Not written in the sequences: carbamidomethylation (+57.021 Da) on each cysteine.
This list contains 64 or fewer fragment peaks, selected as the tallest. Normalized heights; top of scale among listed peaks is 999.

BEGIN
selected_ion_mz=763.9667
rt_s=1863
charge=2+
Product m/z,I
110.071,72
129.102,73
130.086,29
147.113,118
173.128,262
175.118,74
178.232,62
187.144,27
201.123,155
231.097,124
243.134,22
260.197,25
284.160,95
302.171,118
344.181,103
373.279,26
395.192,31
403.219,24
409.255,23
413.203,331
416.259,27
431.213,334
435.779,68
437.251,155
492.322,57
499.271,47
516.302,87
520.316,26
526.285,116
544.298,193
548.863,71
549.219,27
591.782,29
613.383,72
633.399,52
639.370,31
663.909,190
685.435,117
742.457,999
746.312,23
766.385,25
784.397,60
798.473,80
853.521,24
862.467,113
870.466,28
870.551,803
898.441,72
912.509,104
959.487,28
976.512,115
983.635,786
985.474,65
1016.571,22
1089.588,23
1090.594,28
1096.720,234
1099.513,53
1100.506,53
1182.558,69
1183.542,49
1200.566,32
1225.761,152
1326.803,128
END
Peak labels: y1 +R at 175.12; y3 +IQ at 416.26; y6 +GVL at 685.44; y7 +G at 742.46; y8 +K at 870.55; y8(2+) at 435.78; y9 +L at 983.64; y9(2+) at 492.32; y10 +I at 1096.72; y10(2+) at 548.86; y11 +E at 1225.76; y11(2+) at 613.38; y12 +T at 1326.80; y12(2+) at 663.91; b2 +SL at 201.12; b3 +T at 302.17; b4 +E at 431.21; b5 +I at 544.30; y8-NH3 at 853.52; b3-H2O at 284.16; b4-H2O at 413.20; b5-H2O at 526.29; b6-H2O at 639.37; a2 at 173.13; a4 at 403.22; a5 at 516.30; TE internal at 231.10; EI internal at 243.13; LTE internal at 344.18
Rank 1: SLTEILKGGVLIQR (near certain, 99%)
PTMs: none | Calculated mass: 1525.9192 Da | Source protein: Receptor tyrosine-protein kinase erbB-2 (ERBB2, P04626) | Species: Homo sapiens | Observed mass: 1525.919 Da

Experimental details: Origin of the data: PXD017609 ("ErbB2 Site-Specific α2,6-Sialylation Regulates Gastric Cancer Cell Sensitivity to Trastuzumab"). Organism of origin: Homo sapiens. Protease: trypsin. Fragmentation: HCD; instrument: Orbitrap Fusion.